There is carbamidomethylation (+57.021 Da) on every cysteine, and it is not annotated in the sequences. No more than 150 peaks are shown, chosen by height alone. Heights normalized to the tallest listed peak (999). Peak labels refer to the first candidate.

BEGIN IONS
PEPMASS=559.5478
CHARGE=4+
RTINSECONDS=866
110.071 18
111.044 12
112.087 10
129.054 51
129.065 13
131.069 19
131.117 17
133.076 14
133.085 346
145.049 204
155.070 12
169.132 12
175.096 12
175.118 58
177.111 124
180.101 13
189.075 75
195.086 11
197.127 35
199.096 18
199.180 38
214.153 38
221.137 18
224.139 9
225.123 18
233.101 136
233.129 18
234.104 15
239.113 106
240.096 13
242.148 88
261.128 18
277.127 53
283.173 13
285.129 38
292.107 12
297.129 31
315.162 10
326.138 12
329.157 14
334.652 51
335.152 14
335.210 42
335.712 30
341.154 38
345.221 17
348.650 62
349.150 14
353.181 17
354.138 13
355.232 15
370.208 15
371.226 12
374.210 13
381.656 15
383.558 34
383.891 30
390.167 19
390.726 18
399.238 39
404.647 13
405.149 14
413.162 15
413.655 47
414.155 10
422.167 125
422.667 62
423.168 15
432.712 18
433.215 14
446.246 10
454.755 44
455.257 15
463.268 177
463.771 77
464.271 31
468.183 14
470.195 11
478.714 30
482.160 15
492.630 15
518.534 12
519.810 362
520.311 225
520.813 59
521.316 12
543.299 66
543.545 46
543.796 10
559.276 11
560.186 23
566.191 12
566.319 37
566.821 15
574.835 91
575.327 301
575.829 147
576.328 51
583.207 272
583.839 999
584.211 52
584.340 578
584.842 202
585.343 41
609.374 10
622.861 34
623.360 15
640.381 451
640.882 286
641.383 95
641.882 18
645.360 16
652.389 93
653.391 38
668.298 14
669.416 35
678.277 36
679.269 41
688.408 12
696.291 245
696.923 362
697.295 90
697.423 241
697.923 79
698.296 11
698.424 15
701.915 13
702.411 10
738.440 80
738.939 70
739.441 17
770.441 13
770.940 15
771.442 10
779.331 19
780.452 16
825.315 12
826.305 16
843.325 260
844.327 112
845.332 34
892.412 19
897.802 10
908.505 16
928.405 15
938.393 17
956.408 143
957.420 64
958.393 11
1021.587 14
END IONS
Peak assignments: 175.12 y1 +R, 345.22 y3 +IG, 669.42 y6 +PAR, 335.21 y6^2+, 399.24 y7^2+ +Q, 463.27 y8^2+ +Q, 519.81 y9^2+ +L, 583.84 y10^2+ +Q, 640.38 y11^2+ +L, 696.92 y12^2+ +L, 770.44 y13^2+ +M[Oxidation], 239.11 b2 +TH, 354.14 b3 +D, 468.18 b4 +N, 583.21 b5 +D, 292.11 b5^2+, 696.29 b6 +L, 348.65 b6^2+, 843.33 b7 +M[Oxidation], 422.17 b7^2+, 956.41 b8 +L, 478.71 b8^2+, 652.39 y6-NH3, 780.45 y7-NH3, 390.73 y7-NH3^2+, 908.51 y8-NH3, 454.76 y8-NH3^2+, 1021.59 y9-NH3, 575.33 y10-NH3^2+, 688.41 y12-NH3^2+, 738.44 y13-CH4SO^2+, 678.28 b6-H2O, 679.27 b6-NH3, 779.33 b7-CH4SO, 825.32 b7-H2O, 826.31 b7-NH3, 413.16 b7-H2O^2+, 413.66 b7-NH3^2+, 892.41 b8-CH4SO, 938.39 b8-H2O, 470.20 b8-NH3^2+, 668.30 a6, 543.55 prec-CH4SO^4+, 214.15 LQ-CO internal, 233.13 LM[Oxidation]-CO internal, 242.15 LQ internal, 261.13 LM[Oxidation] internal, 355.23 LLQ internal, 370.21 QLQ internal, 374.21 LM[Oxidation]L internal, 482.16 HDND internal, 110.07 Imm-H, 112.09 Imm-R-NH3, 335.71 y6^2+ 13C, 349.15 b6^2+ 13C, 414.16 b7-NH3^2+ 13C, 422.67 b7^2+ 13C, 423.17 b7^2+ 13C2, 455.26 y8-NH3^2+ 13C, 463.77 y8^2+ 13C, 464.27 y8^2+ 13C2, 520.31 y9^2+ 13C, 520.81 y9^2+ 13C2, 521.32 y9^2+ 13C3, 543.80 prec-CH4SO^4+ 13C, 575.83 y10-NH3^2+ 13C, 576.33 y10-NH3^2+ 13C2, 584.21 b5 13C, 584.34 y10^2+ 13C, 584.84 y10^2+ 13C2, 585.34 y10^2+ 13C3, 640.88 y11^2+ 13C, 641.38 y11^2+ 13C2, 641.88 y11^2+ 13C3, 653.39 y6-NH3 13C, 697.30 b6 13C, 697.42 y12^2+ 13C, 697.92 y12^2+ 13C2, 698.30 b6 13C2, 698.42 y12^2+ 13C3, 738.94 y13-CH4SO^2+ 13C, 739.44 y13-CH4SO^2+ 13C2, 770.94 y13^2+ 13C, 771.44 y13^2+ 13C2, 844.33 b7 13C, 845.33 b7 13C2, 957.42 b8 13C
Peptide candidates:
1. THDNDLM[Oxidation]LLQLQQPARIGR (0.99)
Calculated mass: 2234.1590 Da
Matched intensity: 79%
Bonds covered: 14 of 18
Source protein: Kallikrein-14 (KLK14, Q9P0G3)
Position in protein: 123-141
Organism: Homo sapiens
Neutral mass: 2234.162 Da
Order taken from the database: T1-H2, P14-R16, I17-G18

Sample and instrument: Taxon: Homo sapiens. The digesting enzyme was trypsin. Acquired with HCD fragmentation.